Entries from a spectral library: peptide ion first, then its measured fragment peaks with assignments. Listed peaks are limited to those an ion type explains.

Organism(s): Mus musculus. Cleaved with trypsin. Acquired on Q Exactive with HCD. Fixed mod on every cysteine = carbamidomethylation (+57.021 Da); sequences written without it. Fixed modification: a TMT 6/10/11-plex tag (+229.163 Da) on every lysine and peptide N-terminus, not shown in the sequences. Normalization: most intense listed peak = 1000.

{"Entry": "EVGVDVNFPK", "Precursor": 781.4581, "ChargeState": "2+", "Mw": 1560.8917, "mz": [120.081, 230.170, 331.218, 359.213, 376.276, 430.287, 458.282, 473.329, 515.303, 586.376, 614.372, 620.401, 729.398, 734.440, 828.472, 833.510, 942.511, 1089.575], "int": [89, 1000, 193, 417, 250, 60, 106, 494, 172, 53, 68, 78, 288, 40, 63, 60, 107, 51], "annotation": ["imm F", "intact tag", "a(1)", "b(1)", "y(1)", "a(2)", "b(2)", "y(2)", "b(3)", "a(4)", "b(4)", "y(3)", "b(5)", "y(4)", "b(6)", "y(5)", "b(7)", "b(8)"]}
Probability correct: 99%